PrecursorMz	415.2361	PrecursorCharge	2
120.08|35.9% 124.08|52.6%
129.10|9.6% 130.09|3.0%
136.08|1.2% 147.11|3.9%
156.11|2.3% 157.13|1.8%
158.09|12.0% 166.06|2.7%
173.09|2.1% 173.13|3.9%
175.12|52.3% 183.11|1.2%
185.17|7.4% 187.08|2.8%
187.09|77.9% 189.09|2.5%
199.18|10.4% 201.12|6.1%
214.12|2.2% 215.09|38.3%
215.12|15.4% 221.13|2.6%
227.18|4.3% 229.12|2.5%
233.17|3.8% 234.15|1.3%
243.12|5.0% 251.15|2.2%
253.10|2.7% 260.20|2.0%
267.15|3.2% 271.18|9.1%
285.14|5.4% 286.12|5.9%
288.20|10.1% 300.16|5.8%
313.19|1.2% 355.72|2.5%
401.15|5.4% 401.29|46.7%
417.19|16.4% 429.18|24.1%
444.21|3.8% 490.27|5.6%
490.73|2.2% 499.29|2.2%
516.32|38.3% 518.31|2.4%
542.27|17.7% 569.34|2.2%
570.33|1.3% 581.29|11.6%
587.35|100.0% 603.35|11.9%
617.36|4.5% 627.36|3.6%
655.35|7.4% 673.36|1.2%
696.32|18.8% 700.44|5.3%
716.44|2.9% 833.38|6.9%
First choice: unidentified
Precursor neutral mass: 828.458 Da

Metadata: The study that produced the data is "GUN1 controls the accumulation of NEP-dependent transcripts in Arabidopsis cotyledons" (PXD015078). Species: Arabidopsis thaliana. Proteins were cut into peptides with trypsin. MS instrument: Q Exactive.